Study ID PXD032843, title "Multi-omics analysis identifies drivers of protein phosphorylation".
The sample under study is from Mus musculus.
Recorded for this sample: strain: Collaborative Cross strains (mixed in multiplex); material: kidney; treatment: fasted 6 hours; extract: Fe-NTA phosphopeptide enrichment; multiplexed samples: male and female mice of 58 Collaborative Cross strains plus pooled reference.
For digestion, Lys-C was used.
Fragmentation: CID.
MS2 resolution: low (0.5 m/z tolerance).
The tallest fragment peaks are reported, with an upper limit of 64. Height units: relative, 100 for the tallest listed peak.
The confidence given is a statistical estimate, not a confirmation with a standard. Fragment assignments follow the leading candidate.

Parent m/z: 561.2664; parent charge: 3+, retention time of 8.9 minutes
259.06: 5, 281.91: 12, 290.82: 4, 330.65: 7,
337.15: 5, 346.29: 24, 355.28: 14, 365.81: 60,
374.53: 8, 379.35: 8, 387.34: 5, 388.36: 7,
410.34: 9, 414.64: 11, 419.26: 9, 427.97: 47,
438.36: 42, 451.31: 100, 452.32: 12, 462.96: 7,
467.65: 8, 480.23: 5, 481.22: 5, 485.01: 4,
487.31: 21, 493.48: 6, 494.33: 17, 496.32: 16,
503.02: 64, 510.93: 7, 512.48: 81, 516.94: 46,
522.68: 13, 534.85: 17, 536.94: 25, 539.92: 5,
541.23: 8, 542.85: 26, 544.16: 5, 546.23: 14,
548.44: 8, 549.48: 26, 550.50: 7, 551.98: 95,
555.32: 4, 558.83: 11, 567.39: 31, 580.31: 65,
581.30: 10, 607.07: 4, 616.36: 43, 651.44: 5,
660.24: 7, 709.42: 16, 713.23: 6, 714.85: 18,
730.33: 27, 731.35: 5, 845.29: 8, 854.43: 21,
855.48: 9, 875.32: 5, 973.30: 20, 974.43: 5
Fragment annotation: y1 = 451.31; b6^2 = 551.98; y2 = 580.31; b6-H3PO4^2 = 503.02; b3^2 = 365.81; b7^2 = 616.36; b5-H3PO4^2 = 438.36; y6^2 or b7-H3PO4^2 = 567.39; b3 = 730.33; b6-H2O^2 = 542.85; b5^2 = 487.31; b5 = 973.30; y3 = 709.42; y3^2 = 355.28; y1 M+1 = 452.32; y2 M+1 = 581.30; y4^2 = 419.26; y4-H2O^2 = 410.34; b4 = 845.29; b3 M+1 = 731.35; b5 M+1 = 974.43; b5-H3PO4 = 875.32; y2^2 = 290.82
Likeliest peptide: [+304.2071]-EDT[+79.9663]DQEEK[+304.2071]
Match confidence: 0.98
Alternative assignments: none found
Formula: C54[13C]14H111N12[15N]4O30P | Explained intensity: 56% | Bond coverage: 5 of 7 | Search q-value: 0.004 | Protein: PC4 and SFRS1-interacting protein (Psip1, Q99JF8) | Organism: Mus musculus | Observed mass: 1680.777 Da | Residues the ladder does not order: E1-T3